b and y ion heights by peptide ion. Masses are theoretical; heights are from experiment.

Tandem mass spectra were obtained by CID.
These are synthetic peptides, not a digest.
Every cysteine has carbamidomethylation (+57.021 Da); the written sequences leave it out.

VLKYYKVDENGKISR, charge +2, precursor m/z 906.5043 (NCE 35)
262.151 = 1 "y2" / 341.255 = 4 "b3" / 375.235 = 6 "y3" / 402.222 = 1 "y7++" / 503.330 = 3 "y4" / 504.318 = 36 "b4"
505.289 = 5 "b8++" / 509.270 = 1 "y9++" / 560.352 = 17 "y5" / 573.317 = 5 "y10++" / 654.849 = 9 "y11++" / 655.343 = 9 "b11++"
667.381 = 30 "b5" / 674.394 = 33 "y6" / 719.390 = 1 "b12++" / 736.381 = 33 "y12++" / 775.932 = 1 "b13++" / 795.476 = 13 "b6"
800.428 = 82 "y13++" / 803.437 = 78 "y7" / 819.448 = 1 "b14++" / 856.970 = 21 "y14++" / 894.545 = 17 "b7" / 918.464 = 72 "y8"
1009.572 = 41 "b8" / 1017.532 = 100 "y9" / 1138.614 = 17 "b9" / 1145.627 = 84 "y10" / 1252.657 = 6 "b10" / 1308.691 = 84 "y11"
1309.679 = 37 "b11" / 1437.774 = 7 "b12" / 1471.754 = 46 "y12" / 1550.858 = 5 "b13" / 1599.849 = 5 "y13" / 1637.890 = 4 "b14"

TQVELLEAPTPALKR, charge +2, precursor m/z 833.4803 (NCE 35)
303.214 = 2 "y2" / 329.182 = 2 "b3" / 416.298 = 4 "y3" / 427.266 = 2 "y8++" / 458.225 = 6 "b4" / 487.335 = 2 "y4"
491.788 = 1 "y9++" / 548.330 = 2 "y10++" / 571.309 = 9 "b5" / 584.388 = 15 "y5" / 604.872 = 3 "y11++" / 669.393 = 7 "y12++"
684.393 = 10 "b6" / 685.436 = 6 "y6" / 718.927 = 18 "y13++" / 746.424 = 12 "b14++" / 782.488 = 100 "y7" / 813.435 = 8 "b7"
853.525 = 49 "y8" / 884.472 = 10 "b8" / 982.568 = 51 "y9" / 1082.573 = 8 "b10" / 1095.652 = 28 "y10" / 1179.626 = 1 "b11"
1208.736 = 12 "y11" / 1250.663 = 1 "b12" / 1337.779 = 9 "y12" / 1363.747 = 2 "b13" / 1436.847 = 3 "y13" / 1491.842 = 4 "b14"

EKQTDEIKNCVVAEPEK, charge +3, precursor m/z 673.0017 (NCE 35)
244.129 = 3 "b4++" / 258.145 = 9 "b2" / 276.155 = 7 "y2" / 287.148 = 1 "y5++" / 301.643 = 3 "b5++" / 366.164 = 1 "b6++"
373.208 = 88 "y3" / 386.203 = 13 "b3" / 386.216 = 13 "y7++" / 422.706 = 3 "b7++" / 466.231 = 6 "y8++" / 487.251 = 5 "b4"
502.251 = 35 "y4" / 523.253 = 10 "y9++" / 543.775 = 9 "b9++" / 573.288 = 56 "y5" / 587.300 = 42 "y10++" / 602.278 = 28 "b5"
623.790 = 15 "b10++" / 643.842 = 69 "y11++" / 672.356 = 10 "y6" / 673.324 = 3 "b11++" / 708.364 = 69 "y12++" / 722.859 = 11 "b12++"
731.321 = 9 "b6" / 758.377 = 5 "b13++" / 765.877 = 22 "y13++" / 771.425 = 41 "y7" / 816.401 = 70 "y14++" / 822.898 = 23 "b14++"
844.405 = 23 "b7" / 880.430 = 100 "y15++" / 931.455 = 18 "y8" / 935.946 = 9 "b16++" / 944.478 = 1 "y16++" / 972.500 = 11 "b8"
1045.498 = 23 "y9" / 1086.543 = 3 "b9" / 1173.593 = 1 "y10" / 1286.677 = 1 "y11" / 1515.747 = 1 "b13" / 1530.747 = 1 "y13"
1741.843 = 1 "b15"

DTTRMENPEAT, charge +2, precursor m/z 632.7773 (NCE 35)
191.103 = 1 "y2" / 217.082 = 1 "b2" / 303.139 = 1 "b5++" / 318.130 = 1 "b3" / 320.145 = 1 "y3" / 417.198 = 27 "y4"
424.682 = 1 "b7++" / 473.208 = 1 "b8++" / 474.216 = 1 "y8++" / 474.231 = 1 "b4" / 524.740 = 1 "y9++" / 531.241 = 6 "y5"
537.730 = 12 "b9++" / 573.248 = 100 "b10++" / 575.264 = 3 "y10++" / 605.271 = 2 "b5" / 660.284 = 1 "y6" / 734.314 = 10 "b6"
791.324 = 1 "y7" / 848.357 = 46 "b7" / 945.409 = 1 "b8" / 947.425 = 1 "y8" / 1048.473 = 1 "y9" / 1074.452 = 11 "b9"
1145.489 = 2 "b10" / 1149.521 = 1 "y10"

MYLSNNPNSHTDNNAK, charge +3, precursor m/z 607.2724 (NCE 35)
218.150 = 1 "y2" / 295.111 = 12 "b2" / 332.193 = 1 "y3" / 400.188 = 1 "y7++" / 408.195 = 5 "b3" / 443.704 = 1 "y8++"
446.236 = 1 "y4" / 495.227 = 2 "b4" / 500.726 = 1 "y9++" / 549.252 = 7 "y10++" / 561.263 = 1 "y5" / 579.753 = 2 "b10++"
630.277 = 1 "b11++" / 662.310 = 1 "y6" / 663.295 = 10 "y12++" / 687.791 = 1 "b12++" / 706.811 = 46 "y13++" / 723.313 = 1 "b6"
763.353 = 100 "y14++" / 799.369 = 1 "y7" / 820.366 = 1 "b7" / 837.352 = 1 "b15++" / 844.885 = 20 "y15++" / 886.401 = 1 "y8"
934.409 = 1 "b8" / 1000.444 = 1 "y9" / 1021.441 = 1 "b9" / 1097.497 = 1 "y10" / 1211.540 = 1 "y11"